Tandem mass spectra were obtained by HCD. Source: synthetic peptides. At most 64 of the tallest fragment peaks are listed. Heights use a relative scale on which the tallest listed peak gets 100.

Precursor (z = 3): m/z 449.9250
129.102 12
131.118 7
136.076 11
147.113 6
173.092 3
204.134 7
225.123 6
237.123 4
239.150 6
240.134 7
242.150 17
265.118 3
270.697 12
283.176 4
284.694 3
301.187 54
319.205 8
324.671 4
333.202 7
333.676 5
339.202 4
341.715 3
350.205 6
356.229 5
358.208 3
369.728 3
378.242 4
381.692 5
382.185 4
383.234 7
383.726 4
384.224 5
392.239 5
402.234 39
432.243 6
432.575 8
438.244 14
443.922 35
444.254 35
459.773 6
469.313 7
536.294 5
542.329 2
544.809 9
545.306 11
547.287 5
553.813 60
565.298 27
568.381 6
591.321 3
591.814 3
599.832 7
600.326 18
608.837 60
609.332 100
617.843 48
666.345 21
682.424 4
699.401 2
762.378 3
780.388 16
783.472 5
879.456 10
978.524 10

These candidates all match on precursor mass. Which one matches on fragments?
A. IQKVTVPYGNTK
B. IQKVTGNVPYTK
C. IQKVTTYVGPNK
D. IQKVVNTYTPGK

IQKVVNTYTPGK, choice D. Number of matched b and y ions: 7 for A, 7 for B, 8 for C and 20 for D.

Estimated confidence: 99%
Identified fragments: [(129.102, "y1-H2O+"), (136.076, "immonium Y"), (147.113, "y1+"), (204.134, "y2+"), (225.123, "b2-NH3+"), (237.123, "int. TY-CO"), (242.150, "b2+"), (265.118, "int. TY"), (283.176, "y3-H2O+"), (284.694, "b5++"), (301.187, "y3+"), (324.671, "y6-H2O++"), (333.202, "b6-NH3++"), (333.676, "y6++"), (341.715, "b6++"), (356.229, "int. QKV"), (381.692, "y7-H2O++"), (382.185, "y7-NH3++"), (383.234, "b7-H2O++"), (383.726, "b7-NH3++"), (384.224, "y4-H2O+"), (392.239, "b7++"), (402.234, "y4+"), (443.922, "parent-H2O+++"), (444.254, "parent-NH3+++"), (469.313, "b4+"), (544.809, "y10-H2O++"), (545.306, "y10-H2O++ M+1"), (547.287, "y5-H2O+"), (553.813, "y10++"), (565.298, "y5+"), (568.381, "b5+"), (608.837, "y11-H2O++"), (609.332, "y11-NH3++"), (617.843, "y11++"), (666.345, "y6+"), (682.424, "b6+"), (762.378, "y7-H2O+"), (780.388, "y7+"), (783.472, "b7+"), (879.456, "y8+"), (978.524, "y9+")]